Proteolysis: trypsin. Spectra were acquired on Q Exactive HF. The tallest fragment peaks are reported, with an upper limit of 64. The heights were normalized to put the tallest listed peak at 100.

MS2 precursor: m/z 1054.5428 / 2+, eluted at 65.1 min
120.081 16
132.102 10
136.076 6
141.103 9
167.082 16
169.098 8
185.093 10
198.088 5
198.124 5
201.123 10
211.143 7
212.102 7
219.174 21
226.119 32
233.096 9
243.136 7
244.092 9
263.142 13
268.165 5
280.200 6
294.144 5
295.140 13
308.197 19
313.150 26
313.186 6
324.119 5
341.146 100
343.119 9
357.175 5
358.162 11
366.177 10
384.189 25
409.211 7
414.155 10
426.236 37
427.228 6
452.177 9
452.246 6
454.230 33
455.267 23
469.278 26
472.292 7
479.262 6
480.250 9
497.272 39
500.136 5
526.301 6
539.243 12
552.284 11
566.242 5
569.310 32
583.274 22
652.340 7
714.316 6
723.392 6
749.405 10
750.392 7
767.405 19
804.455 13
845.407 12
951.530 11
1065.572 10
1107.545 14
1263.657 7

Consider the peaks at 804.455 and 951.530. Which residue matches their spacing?
The two peaks differ by 147.075; this matches phenylalanine (F), residue mass 147.068.

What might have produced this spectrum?
APSQLPPIFNPTPQDIEML - confident, 99%

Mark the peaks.
internal-PQD: 341.146
b5: 497.272
internal-PSQL: 426.236
internal-PQDI: 454.230
internal-PPIFN: 569.310
a5: 469.278
internal-PSQ: 313.150
b4: 384.189
internal-PPIF: 455.267
internal-PQDIE: 583.274
internal-LPP: 308.197
F immonium: 120.081
internal-PSQ-H2O: 295.140
b8: 804.455
y2: 263.142
y7: 845.407
internal-PTPQD: 539.243
internal-DIE: 358.162
b9: 951.530
y1: 132.102
b4-H2O: 366.177
b10: 1065.572
a2: 141.103
b5-NH3: 480.250
b2: 169.098
internal-PQDIEM: 714.316
b5-H2O: 479.262
internal-QDI: 357.175

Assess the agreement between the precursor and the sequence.
The mass error is +2.4 ppm, as the calculated m/z is 1054.5403.

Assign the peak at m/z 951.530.
The peak at m/z 951.530 is assigned to b9, which represents the first 9 residues (APSQLPPIF), charge 1+.

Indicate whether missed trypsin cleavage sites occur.
Zero missed sites.